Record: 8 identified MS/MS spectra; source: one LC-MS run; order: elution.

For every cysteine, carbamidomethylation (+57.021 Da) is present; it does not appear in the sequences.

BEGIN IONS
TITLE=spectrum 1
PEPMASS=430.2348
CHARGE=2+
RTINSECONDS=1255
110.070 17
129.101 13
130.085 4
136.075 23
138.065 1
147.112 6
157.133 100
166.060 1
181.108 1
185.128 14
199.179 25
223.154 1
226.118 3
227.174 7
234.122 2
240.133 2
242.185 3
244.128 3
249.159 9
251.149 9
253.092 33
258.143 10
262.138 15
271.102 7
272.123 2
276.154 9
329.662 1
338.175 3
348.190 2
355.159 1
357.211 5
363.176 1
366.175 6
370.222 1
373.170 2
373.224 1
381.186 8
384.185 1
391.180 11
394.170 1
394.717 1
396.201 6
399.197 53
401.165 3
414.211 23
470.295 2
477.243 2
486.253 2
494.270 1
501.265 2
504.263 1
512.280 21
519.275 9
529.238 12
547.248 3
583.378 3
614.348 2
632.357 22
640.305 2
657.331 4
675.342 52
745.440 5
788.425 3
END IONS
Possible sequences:
1. AIYLHDK: 99%
Modifications: none; Molecular formula: C40H62N10O11; Backbone bonds with an ion: 6 of 6
Identified fragments:
mz,ion
147.112,y1
262.138,y2
399.197,y3
512.280,y4
675.342,y5
338.175,y5^2
788.425,y6
394.717,y6^2
185.128,b2
348.190,b3
129.101,y1-H2O
130.085,y1-NH3
244.128,y2-H2O
381.186,y3-H2O
494.270,y4-H2O
657.331,y5-H2O
329.662,y5-NH3^2
157.133,a2
223.154,int. LH-CO
251.149,int. LH
253.092,int. HD
366.175,int. LHD
414.211,int. YLH
529.238,int. YLHD
110.070,imm(H)
136.075,imm(Y)
Likely co-fragmented peptide: LIIKDEK/2 at m/z 429.77, with b2 227.174, y2 276.154, y3 391.180, y4 519.275, b5 583.378, y5 632.357, y6 745.440

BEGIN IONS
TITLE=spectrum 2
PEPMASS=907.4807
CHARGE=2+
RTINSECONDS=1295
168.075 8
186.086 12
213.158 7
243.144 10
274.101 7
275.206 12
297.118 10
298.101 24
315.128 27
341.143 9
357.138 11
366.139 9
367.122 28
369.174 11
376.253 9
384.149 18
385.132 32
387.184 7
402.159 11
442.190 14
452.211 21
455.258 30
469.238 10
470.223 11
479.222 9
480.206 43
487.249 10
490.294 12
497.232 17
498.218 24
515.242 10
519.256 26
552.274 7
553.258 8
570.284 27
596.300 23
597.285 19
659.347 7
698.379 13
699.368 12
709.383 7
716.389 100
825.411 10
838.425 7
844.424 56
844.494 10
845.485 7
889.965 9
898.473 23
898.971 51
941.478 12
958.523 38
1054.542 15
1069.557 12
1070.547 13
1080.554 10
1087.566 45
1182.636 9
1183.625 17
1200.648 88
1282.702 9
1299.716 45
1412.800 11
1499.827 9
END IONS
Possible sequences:
1. QGESLVLENKPENTKK: 99%
Modifications: none; Molecular formula: C77H132N22O28; Backbone bonds with an ion: 11 of 15
Identified fragments:
mz,ion
275.206,y2
376.253,y3
490.294,y4
716.389,y6
958.523,y8
1087.566,y9
1200.648,y10
1299.716,y11
1412.800,y12
1499.827,y13
186.086,b2
315.128,b3
402.159,b4
515.242,b5
698.379,y6-H2O
699.368,y6-NH3
1069.557,y9-H2O
1070.547,y9-NH3
1182.636,y10-H2O
1183.625,y10-NH3
1282.702,y11-NH3
168.075,b2-H2O
297.118,b3-H2O
298.101,b3-NH3
384.149,b4-H2O
385.132,b4-NH3
497.232,b5-H2O
498.218,b5-NH3
596.300,b6-H2O
597.285,b6-NH3
709.383,b7-H2O
838.425,b8-H2O
1080.554,b10-H2O
487.249,a5
898.473,p-H2O^2
898.971,p-NH3^2
213.158,int. LV
243.144,int. NK
274.101,int. GES
341.143,int. PEN
387.184,int. GESL
442.190,int. PENT
469.238,int. ENKP
570.284,int. PENTK

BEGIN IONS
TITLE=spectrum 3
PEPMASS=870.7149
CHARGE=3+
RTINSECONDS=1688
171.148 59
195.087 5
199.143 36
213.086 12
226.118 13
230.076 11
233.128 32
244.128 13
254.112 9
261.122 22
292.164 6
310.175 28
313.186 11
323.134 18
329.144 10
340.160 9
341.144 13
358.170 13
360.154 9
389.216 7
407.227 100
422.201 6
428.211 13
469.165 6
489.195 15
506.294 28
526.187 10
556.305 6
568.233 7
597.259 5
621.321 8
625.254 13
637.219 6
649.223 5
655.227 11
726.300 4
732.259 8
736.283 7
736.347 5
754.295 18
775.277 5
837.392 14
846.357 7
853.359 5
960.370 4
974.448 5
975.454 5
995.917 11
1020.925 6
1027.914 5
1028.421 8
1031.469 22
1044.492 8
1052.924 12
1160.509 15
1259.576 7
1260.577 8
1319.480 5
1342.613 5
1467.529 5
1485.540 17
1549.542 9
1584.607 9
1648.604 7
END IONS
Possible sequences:
1. VVNDKPDFECM(ox)VEGHTDDVPYK: 99%
Modifications: oxidation on M11; Molecular formula: C112H168N28O40S2; Backbone bonds with an ion: 15 of 21
Identified fragments:
mz,ion
310.175,y2
407.227,y3
506.294,y4
621.321,y5
736.347,y6
837.392,y7
974.448,y8
1031.469,y9
1160.509,y10
1259.576,y11
1027.914,y17^2
199.143,b2
313.186,b3
428.211,b4
556.305,b5
1044.492,b9
1052.924,b18^2
292.164,y2-H2O
389.216,y3-H2O
1342.613,y12-CH4SO
995.917,y17-CH4SO^2
171.148,a2
195.087,int. GH
213.086,int. PD
230.076,int. ND
233.128,int. PY-CO
244.128,int. DK
261.122,int. PY
329.144,int. VND
358.170,int. NDK
360.154,int. PDF
469.165,int. HTDD
489.195,int. PDFE
649.223,int. PDFEC
975.454,y8+i
1028.421,y17^2+i
1260.577,y11+i

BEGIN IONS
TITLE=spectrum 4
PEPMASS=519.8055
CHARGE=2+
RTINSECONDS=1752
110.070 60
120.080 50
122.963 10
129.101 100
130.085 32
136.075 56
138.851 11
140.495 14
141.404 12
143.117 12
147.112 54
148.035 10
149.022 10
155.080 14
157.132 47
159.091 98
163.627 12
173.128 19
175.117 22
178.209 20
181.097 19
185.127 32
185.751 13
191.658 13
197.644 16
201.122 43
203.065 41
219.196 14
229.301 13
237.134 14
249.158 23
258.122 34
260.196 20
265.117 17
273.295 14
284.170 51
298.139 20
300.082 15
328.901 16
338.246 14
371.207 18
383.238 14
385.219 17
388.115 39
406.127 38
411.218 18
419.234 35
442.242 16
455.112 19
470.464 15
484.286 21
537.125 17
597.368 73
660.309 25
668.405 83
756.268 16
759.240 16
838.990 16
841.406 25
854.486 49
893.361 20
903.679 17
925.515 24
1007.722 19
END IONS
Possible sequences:
1. LAWAITVHK: 99%
Modifications: none; Molecular formula: C50H79N13O11; Backbone bonds with an ion: 8 of 8
Identified fragments:
mz,ion
147.112,y1
284.170,y2
383.238,y3
484.286,y4
597.368,y5
668.405,y6
854.486,y7
925.515,y8
185.127,b2
371.207,b3
442.242,b4
129.101,y1-H2O
130.085,y1-NH3
419.234,y7-NH3^2
157.132,a2
173.128,int. TV-CO
201.122,int. TV
237.134,int. VH
258.122,int. AW
110.070,imm(H)
159.091,imm(W)

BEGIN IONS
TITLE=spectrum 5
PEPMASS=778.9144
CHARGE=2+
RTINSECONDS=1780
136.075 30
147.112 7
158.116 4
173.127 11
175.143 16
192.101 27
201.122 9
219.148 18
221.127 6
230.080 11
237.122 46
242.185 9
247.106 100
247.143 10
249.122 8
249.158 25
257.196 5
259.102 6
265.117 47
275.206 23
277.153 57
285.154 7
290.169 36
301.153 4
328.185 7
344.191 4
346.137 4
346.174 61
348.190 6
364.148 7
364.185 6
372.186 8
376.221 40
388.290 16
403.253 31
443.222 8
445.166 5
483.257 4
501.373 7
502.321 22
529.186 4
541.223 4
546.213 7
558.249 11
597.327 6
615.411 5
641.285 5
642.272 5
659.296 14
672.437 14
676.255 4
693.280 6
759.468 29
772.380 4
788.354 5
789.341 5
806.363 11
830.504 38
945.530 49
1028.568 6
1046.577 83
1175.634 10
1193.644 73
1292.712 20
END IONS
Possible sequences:
1. YTVFTDASGNIIKK: 99%
Modifications: none; Molecular formula: C71H113N17O22; Backbone bonds with an ion: 12 of 13
Identified fragments:
mz,ion
147.112,y1
275.206,y2
388.290,y3
501.373,y4
615.411,y5
672.437,y6
759.468,y7
830.504,y8
945.530,y9
1046.577,y10
1193.644,y11
597.327,y11^2
1292.712,y12
265.117,b2
364.185,b3
257.196,y2-H2O
1028.568,y10-H2O
1175.634,y11-H2O
247.106,b2-H2O
346.174,b3-H2O
237.122,a2
173.127,int. TV-CO
201.122,int. TV
219.148,int. VF-CO
221.127,int. FT-CO
242.185,int. IK
247.143,int. VF
249.122,int. FT
259.102,int. SGN
285.154,int. GNI
346.137,int. FTD-H2O
348.190,int. TVF
364.148,int. FTD
372.186,int. SGNI
136.075,imm(Y)

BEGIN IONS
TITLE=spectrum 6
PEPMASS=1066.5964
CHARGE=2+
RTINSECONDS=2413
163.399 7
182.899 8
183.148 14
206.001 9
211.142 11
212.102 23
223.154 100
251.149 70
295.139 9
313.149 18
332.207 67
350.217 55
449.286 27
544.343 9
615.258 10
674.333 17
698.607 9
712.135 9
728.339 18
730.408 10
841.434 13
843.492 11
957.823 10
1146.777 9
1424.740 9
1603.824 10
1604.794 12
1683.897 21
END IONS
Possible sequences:
1. HIVVPTETDALLLENNLIK: 90%
Modifications: none; Molecular formula: C96H162N24O30; Backbone bonds with an ion: 5 of 18
Identified fragments:
mz,ion
730.408,y6
843.492,y7
1683.897,y15
251.149,b2
350.217,b3
449.286,b4
332.207,b3-H2O
223.154,a2
615.258,int. PTETDA

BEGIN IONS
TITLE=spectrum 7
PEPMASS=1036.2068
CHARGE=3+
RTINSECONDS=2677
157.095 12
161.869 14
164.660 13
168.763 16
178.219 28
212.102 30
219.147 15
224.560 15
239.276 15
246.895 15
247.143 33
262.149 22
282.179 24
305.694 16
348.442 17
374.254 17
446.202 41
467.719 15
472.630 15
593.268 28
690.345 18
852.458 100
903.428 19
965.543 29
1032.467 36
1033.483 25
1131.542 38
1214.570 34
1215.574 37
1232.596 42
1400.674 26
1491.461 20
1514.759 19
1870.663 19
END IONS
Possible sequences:
1. VFVFDAHSEVTPALLNNSTVIPNYAFIK: 90%
Modifications: none; Molecular formula: C146H220N34O41; Backbone bonds with an ion: 8 of 27
Identified fragments:
mz,ion
852.458,y7
965.543,y8
247.143,b2
903.428,b8
1032.467,b9
1131.542,b10
1232.596,b11
1400.674,b13
1214.570,b11-H2O
219.147,a2
212.102,int. PN
282.179,int. PAL
446.202,int. PNYA
593.268,int. PNYAF
1215.574,b11-H2O+i

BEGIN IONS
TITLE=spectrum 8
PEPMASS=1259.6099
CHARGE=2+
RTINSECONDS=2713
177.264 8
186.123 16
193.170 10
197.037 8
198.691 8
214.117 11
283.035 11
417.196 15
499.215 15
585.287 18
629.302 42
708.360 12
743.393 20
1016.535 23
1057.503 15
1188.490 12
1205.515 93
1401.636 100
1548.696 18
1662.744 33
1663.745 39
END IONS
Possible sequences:
1. NVTSDLLINFPVPGSGYDYQYR: 90%
Modifications: none; Molecular formula: C115H168N28O36; Backbone bonds with an ion: 7 of 21
Identified fragments:
mz,ion
629.302,y4
1205.515,y10
1401.636,y12
1548.696,y13
1662.744,y14
214.117,b2
743.393,b7
1188.490,y10-NH3
499.215,b5-H2O
186.123,a2
417.196,int. TSDL
1663.745,y14+i

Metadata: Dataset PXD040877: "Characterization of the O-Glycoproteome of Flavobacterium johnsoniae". The sample was taken from Flavobacterium johnsoniae UW101. The sample: strain: UW101; material: soluble fraction; extract: SDS-PAGE gel bands, trypsin digest. The digest was prepared with trypsin. What were the spectra measured on? Orbitrap Fusion Lumos.